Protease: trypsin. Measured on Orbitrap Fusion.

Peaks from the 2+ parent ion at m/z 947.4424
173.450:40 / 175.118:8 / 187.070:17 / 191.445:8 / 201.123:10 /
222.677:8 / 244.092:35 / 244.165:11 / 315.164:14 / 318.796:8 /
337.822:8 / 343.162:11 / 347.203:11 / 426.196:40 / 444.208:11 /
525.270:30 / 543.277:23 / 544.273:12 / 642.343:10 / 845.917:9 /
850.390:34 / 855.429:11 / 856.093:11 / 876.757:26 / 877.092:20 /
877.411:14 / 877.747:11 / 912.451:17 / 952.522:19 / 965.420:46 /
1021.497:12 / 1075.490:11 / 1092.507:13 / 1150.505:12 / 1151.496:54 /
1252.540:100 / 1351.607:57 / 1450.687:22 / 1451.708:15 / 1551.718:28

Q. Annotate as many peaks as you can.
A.
175.118	y1
347.203	y3
850.390	y8
965.420	y9
1151.496	y10
1252.540	y11
1351.607	y12
1450.687	y13
1551.718	y14
187.070	b2
244.092	b3
343.162	b4
444.208	b5
543.277	b6
642.343	b7
426.196	b5-H2O
525.270	b6-H2O
315.164	a4
201.123	internal-VT

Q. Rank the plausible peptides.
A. DAGVTVVTWDSDVSDTAR
Posterior probability: 0.99

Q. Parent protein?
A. Substrate-binding domain-containing protein (WMQ36_09250, A0ABV1D448, Enterocloster hominis), residues 148 to 165.

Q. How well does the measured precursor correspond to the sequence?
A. theoretical_mz=947.4449; error=-2.6 ppm.